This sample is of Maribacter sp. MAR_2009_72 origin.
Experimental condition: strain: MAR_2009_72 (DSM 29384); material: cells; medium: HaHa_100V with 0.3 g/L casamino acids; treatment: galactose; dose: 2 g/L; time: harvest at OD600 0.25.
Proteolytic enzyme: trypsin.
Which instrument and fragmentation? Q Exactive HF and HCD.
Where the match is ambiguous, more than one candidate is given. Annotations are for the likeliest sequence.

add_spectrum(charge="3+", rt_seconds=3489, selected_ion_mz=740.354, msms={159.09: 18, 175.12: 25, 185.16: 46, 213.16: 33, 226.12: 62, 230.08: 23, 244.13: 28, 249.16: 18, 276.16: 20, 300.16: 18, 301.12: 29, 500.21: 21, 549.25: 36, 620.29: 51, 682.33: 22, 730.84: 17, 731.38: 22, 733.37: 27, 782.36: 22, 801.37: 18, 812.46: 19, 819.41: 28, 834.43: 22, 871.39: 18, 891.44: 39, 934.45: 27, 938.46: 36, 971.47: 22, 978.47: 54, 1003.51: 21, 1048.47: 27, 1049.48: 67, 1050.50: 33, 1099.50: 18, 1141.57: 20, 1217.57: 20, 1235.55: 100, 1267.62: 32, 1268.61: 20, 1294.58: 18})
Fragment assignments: y(2) 276.16 | y(5) 549.25 | y(6) 620.29 | y(7) 733.37 | y(8) 834.43 | y(9) 891.44 | y(10) 978.47 | y(13) 1235.55 | b(3) 230.08 | b(4) 301.12 | b(6) 500.21 | b(10) 871.39 | b(12) 1099.50 | y(13)-H2O 1217.57 | AID internal 300.16
Rank 1: GGDAQAAQTAIDAASGTIASADEK 0.99
Formula: C89H147N27O39; Matched intensity: 41%; Bond coverage: 13 of 23; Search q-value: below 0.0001; Observed mass: 2218.040 Da